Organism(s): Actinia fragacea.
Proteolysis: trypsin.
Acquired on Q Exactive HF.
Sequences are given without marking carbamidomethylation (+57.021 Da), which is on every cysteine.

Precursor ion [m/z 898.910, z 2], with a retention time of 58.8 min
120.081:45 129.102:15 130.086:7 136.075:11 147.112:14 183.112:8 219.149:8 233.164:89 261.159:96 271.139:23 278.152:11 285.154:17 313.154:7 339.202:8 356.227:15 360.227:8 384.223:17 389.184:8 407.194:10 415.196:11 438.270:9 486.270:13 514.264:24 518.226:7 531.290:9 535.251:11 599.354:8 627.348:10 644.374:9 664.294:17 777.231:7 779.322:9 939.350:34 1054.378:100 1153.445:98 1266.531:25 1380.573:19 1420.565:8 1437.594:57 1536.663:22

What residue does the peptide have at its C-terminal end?
K, lysine.

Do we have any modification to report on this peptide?
Modifications to report: none.

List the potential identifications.
- LFVGNLVDCDEQEMK (prob. 99%)

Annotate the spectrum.
* 147.11 = y1
* 278.15 = y2
* 407.19 = y3
* 535.25 = y4
* 664.29 = y5
* 779.32 = y6
* 939.35 = y7
* 1054.38 = y8
* 1153.45 = y9
* 1266.53 = y10
* 1380.57 = y11
* 1437.59 = y12
* 1536.66 = y13
* 261.16 = b2
* 360.23 = b3
* 531.29 = b5
* 644.37 = b6
* 129.10 = y1-H2O
* 130.09 = y1-NH3
* 389.18 = y3-H2O
* 518.23 = y4-NH3
* 1420.57 = y12-NH3
* 514.26 = b5-NH3
* 627.35 = b6-NH3
* 233.16 = a2
* 271.14 = int(VGN)
* 285.15 = int(GNL)
* 384.22 = int(VGNL)
* 120.08 = imm(F)